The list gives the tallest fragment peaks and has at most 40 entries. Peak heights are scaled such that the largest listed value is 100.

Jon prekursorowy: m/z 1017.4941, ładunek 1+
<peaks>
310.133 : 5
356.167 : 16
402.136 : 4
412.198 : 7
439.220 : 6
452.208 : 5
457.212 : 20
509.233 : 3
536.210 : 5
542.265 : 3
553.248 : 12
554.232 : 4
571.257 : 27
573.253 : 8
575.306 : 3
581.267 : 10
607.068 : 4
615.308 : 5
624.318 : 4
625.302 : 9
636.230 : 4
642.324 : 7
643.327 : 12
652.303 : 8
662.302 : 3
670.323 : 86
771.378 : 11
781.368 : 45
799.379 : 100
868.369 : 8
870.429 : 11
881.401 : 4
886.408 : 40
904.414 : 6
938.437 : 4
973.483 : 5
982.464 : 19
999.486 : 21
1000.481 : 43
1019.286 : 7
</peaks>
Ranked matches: {"FAHTNVESL": 0.99}
Theoretical neutral mass: 1016.4927 Da
Matched intensity: 77%
Bond coverage: 7 of 8
Protein: Protein disulfide-isomerase A3 (PDIA3, P30101)
Species: Homo sapiens
Precursor neutral mass: 1016.487 Da
Stretches of unproven order: A2-H3
Peak labels: 356.17 -> b3, 439.22 -> b4-H2O, 457.21 -> b4, 553.25 -> b5-H2O, 554.23 -> b5-NH3, 571.26 -> b5, 642.32 -> a6, 652.30 -> b6-H2O, 670.32 -> b6, 771.38 -> a7, 781.37 -> b7-H2O, 799.38 -> b7, 868.37 -> b8-H2O, 870.43 -> y8, 886.41 -> b8, 999.49 -> parent-H2O, 1000.48 -> parent-NH3

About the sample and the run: Sample origin: Homo sapiens. The study maps the HLA class I immunopeptidome of mesothelioma to find candidate vaccine antigens such as cancer-testis antigens, endogenous retrovirus peptides and modified peptides. This deposit holds four pleural effusion cell samples, one per patient with epithelioid mesothelioma, each analysed once; there is no control group. Conditions of this sample: material: pleural effusion cells; clinical group: epithelioid malignant pleural mesothelioma; extract: HLA class I peptides (W6/32 immunoprecipitation). The spectra come from peptides that were not subjected to protease digestion. The data come from Bruker Daltonics timsTOF series.